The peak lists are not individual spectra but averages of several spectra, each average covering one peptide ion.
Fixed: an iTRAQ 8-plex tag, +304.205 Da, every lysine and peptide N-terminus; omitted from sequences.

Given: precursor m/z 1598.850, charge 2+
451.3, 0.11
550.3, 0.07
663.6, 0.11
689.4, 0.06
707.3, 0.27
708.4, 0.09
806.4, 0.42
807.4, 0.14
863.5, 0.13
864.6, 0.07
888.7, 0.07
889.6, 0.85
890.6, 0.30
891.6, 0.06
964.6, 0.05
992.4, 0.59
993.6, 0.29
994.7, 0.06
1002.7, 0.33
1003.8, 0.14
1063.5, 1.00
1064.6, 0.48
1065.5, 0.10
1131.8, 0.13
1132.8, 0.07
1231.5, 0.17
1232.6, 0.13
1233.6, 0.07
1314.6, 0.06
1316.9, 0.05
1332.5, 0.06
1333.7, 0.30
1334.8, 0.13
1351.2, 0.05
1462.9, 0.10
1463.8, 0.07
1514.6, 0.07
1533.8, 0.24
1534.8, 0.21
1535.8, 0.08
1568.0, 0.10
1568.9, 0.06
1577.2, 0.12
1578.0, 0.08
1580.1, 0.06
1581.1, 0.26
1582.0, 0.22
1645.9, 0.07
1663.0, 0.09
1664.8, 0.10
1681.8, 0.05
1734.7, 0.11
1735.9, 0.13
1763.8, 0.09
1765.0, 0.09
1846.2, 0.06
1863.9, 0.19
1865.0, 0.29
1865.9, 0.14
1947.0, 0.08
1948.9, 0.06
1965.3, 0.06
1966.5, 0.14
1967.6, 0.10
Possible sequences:
  ATTEVGEAPATTTEAETTELPEIVK | 0.99
PTMs: only the fixed ones | Monoisotopic mass: 3195.6860 Da | Matched intensity: 73% | From protein: Protein CURVATURE THYLAKOID 1B, chloroplastic (CURT1B, Q8LCA1) | Residues: 64-88 | Protein's organism: Arabidopsis thaliana
Marked peaks:
451.3: y1
663.6: y3
689.4: b4-H2O
707.3: b4
708.4: b4 iso1
806.4: b5
807.4: b5 iso1
863.5: b6
864.6: b6 iso1
889.6: y5
890.6: y5 iso1
964.6: a7
992.4: b7
1002.7: y6
1003.8: y6 iso1
1063.5: b8
1064.6: b8 iso1
1131.8: y7
1132.8: y7 iso1
1231.5: b10
1314.6: b11-H2O
1316.9: y9-NH3
1332.5: b11
1333.7: y9
1334.8: y9 iso1
1462.9: y10
1463.8: y10 iso1
1533.8: y11
1663.0: y12
1734.7: b15
1735.9: b15 iso1
1763.8: y13
1863.9: b16
1865.0: y14
1865.9: y14 iso1
1947.0: b17-H2O
1948.9: y15-NH3

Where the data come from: Sample: Arabidopsis thaliana. The spectra were recorded with CID fragmentation. Fragments were measured at unit resolution, so match them within 0.5 m/z.